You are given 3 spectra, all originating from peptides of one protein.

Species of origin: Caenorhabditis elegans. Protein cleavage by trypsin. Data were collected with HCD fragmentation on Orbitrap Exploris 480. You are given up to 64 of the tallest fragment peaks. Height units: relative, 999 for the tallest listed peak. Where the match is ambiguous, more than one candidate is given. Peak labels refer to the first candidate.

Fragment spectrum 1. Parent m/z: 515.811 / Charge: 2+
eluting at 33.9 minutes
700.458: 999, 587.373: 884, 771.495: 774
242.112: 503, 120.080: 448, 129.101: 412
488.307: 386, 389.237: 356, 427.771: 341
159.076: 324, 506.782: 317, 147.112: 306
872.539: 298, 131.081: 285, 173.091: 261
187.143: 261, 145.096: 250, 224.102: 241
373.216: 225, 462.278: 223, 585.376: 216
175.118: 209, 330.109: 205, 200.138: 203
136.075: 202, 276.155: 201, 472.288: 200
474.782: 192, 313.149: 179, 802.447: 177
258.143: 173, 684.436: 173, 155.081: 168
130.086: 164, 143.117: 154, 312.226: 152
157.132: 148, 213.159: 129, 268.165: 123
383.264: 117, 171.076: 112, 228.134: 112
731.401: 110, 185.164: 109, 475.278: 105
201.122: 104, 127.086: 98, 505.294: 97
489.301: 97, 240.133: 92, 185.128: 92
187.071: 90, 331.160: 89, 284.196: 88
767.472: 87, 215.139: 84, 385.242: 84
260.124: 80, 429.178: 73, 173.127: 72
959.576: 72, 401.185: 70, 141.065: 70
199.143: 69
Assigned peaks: 700.458 = y6; 587.373 = y5; 771.495 = y7; 242.112 = b3-H2O; 129.101 = y1-H2O; 488.307 = y4; 389.237 = y3; 427.771 = y8-H2O^2+; 159.076 = b2; 147.112 = y1; 872.539 = y8; 131.081 = a2; 173.091 = int(TA); 145.096 = int(TA-CO); 276.155 = y2; 313.149 = b4-H2O; 258.143 = y2-H2O; 155.081 = int(TA-H2O); 130.086 = y1-NH3; 312.226 = int(IVV); 157.132 = int(AI-CO); 213.159 = int(IV); 383.264 = int(AIVV); 185.164 = int(IV-CO); 185.128 = int(AI); 331.160 = b4; 284.196 = int(AIV); 385.242 = int(TAIV); 260.124 = b3; 959.576 = y9; 141.065 = b2-H2O; 199.143 = int(VV)
Possible peptides:
#1 ASTAIVVLEK | confident, 99%

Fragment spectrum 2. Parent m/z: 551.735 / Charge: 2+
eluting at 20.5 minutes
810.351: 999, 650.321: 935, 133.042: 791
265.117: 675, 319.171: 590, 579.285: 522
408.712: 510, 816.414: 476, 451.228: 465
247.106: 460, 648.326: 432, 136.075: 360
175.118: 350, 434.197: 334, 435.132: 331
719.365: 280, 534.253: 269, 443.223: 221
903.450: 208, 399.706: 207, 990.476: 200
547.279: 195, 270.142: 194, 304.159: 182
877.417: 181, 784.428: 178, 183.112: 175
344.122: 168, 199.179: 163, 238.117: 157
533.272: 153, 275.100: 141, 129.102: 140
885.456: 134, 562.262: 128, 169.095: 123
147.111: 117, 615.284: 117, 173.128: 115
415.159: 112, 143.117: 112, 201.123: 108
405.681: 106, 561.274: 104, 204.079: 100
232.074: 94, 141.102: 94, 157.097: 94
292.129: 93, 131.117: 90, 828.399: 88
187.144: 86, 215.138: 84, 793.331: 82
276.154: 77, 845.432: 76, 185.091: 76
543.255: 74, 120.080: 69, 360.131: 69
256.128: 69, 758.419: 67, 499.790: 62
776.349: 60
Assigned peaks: 810.351 = y6; 650.321 = y5; 133.042 = imm. C(cam); 265.117 = a2; 579.285 = y4; 451.228 = y3; 136.075 = imm. Y; 175.118 = y1; 434.197 = y3-NH3; 435.132 = b3-H2O; 304.159 = y2; 275.100 = b2-H2O; 562.262 = y4-NH3; 405.681 = y6^2+; 561.274 = y4-H2O; 793.331 = y6-NH3; 120.080 = imm. F; 360.131 = int(C(+57.02)AQ)
Possible peptides:
#1 EYC(+57.02)AQFER | confident, 99%

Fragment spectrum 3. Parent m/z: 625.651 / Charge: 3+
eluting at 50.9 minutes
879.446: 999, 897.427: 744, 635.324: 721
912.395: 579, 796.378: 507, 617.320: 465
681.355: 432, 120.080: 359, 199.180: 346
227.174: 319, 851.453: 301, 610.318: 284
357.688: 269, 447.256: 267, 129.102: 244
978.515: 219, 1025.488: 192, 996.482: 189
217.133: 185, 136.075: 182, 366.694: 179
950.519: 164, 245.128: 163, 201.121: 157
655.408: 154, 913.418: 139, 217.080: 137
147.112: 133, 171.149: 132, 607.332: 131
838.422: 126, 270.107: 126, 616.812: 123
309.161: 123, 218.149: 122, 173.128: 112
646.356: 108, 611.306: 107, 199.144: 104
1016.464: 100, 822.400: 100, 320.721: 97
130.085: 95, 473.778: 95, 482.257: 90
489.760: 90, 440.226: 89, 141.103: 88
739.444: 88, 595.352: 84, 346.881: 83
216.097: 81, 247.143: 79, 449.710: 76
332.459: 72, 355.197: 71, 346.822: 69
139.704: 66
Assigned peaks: 879.446 = b7; 897.427 = y8; 635.324 = b5; 796.378 = y7; 617.320 = b5-H2O; 681.355 = y6; 120.080 = imm. F; 851.453 = a7; 610.318 = y5; 357.688 = b6-H2O^2+; 447.256 = y4; 129.102 = y1-H2O; 978.515 = b8; 996.482 = y9; 217.133 = int(FP-CO); 136.075 = imm. Y; 366.694 = b6^2+; 950.519 = a8; 245.128 = int(FP); 201.121 = b3^2+; 217.080 = int(TD); 147.112 = y1; 607.332 = a5; 309.161 = b5-H2O^2+; 218.149 = y2; 130.085 = y1-NH3; 489.760 = b8^2+; 440.226 = b7^2+; 247.143 = int(FV)
Possible peptides:
#1 RFPFSPFVTDAYTQAK | confident, 99%

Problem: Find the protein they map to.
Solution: Exocyst complex component 6 (sec-15, Q18286).

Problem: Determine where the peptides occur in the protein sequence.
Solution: EYCAQFER (452-459), RFPFSPFVTDAYTQAK (499-514), ASTAIVVLEK (773-782).

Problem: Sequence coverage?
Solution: Covered residues: 34/817 (4%).